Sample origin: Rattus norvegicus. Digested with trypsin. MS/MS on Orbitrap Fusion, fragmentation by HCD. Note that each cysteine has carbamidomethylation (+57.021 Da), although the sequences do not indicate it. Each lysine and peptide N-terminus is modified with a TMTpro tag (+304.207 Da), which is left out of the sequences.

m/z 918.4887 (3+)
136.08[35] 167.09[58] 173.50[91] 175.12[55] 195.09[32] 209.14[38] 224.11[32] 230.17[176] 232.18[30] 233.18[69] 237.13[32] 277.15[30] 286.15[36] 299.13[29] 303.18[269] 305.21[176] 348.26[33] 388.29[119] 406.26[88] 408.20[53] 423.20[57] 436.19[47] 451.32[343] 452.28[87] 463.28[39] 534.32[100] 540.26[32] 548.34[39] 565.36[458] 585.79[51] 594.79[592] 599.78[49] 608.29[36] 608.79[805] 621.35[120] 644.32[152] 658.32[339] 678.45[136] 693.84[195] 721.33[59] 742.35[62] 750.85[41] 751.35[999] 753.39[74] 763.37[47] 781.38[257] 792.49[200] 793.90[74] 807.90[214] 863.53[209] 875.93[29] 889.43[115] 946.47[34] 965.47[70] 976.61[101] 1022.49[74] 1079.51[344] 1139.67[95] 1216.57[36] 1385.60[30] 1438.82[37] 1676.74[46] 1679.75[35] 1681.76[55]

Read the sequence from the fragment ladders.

With m/z 918.4887 and charge 3+, the precursor has a neutral mass of 2752.444 Da.

For the y series, read from the C-terminus and start from water plus a proton (19.018):
y1 451.32: +432.30 = K(+304.21)
y2 565.36: +114.04 = N
y3 678.45: +113.09 = L/I
y4 792.49: +114.04 = N
y5 863.53: +71.04 = A
y6 976.61: +113.08 = L/I
y7 1139.67: +163.06 = Y
y? 1438.82: +299.15 = a gap that may be L/I + W (this step gives no order)
MH+ minus the last y ion: 1314.63 = an open gap

b-ion ladder, read starting at the N-terminus, from a single proton (1.007):
b1 406.26: +405.25 = T with the terminal +304.21
b2 463.28: +57.02 = G
b3 534.32: +71.04 = A
b4 621.35: +87.03 = S
b5 781.38: +160.03 = C(+57.02)
b7 965.47: +184.09 = a gap that may be P + S (this step gives no order)
b8 1022.49: +57.02 = G
b9 1079.51: +57.02 = G
b10 1216.57: +137.06 = H

The complement of y 1438.82 lies 99.07 from b 1216.57: V

Combined: TGASC[gap 184.09]GGHV[gap 299.15]YLANLNK. These steps give only the mass of each gap. L stands for leucine or isoleucine, which have the same mass.

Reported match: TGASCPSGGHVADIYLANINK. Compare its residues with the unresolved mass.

Gap 184.09 -> PS (184.085)
Gap 299.15 -> ADI (299.148)
Its calculated mass is 2752.446 Da, and the precursor gives 2752.444.

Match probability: 99%
Assigned peaks: 136.08 = imm Y, 167.09 = int. GH-CO, 195.09 = int. GH, 209.14 = int. HV-CO, 237.13 = int. HV, 277.15 = int. IY, 299.13 = int. PSGG, 305.21 = cleaved tag, 406.26 = b1, 423.20 = int. HVAD, 436.19 = int. PSGGH, 451.32 = y1, 463.28 = b2, 534.32 = b3, 548.34 = y2-NH3, 565.36 = y2, 599.78 = b10-H2O++, 608.79 = b10++, 621.35 = b4, 658.32 = b11++, 678.45 = y3, 693.84 = b12++, 742.35 = b13-H2O++, 751.35 = b13++, 753.39 = a5, 763.37 = b5-H2O, 781.38 = b5, 792.49 = y4, 807.90 = b14++, 863.53 = y5, 889.43 = b15++, 965.47 = b7, 976.61 = y6, 1022.49 = b8, 1079.51 = b9, 1139.67 = y7, 1216.57 = b10, 1438.82 = y10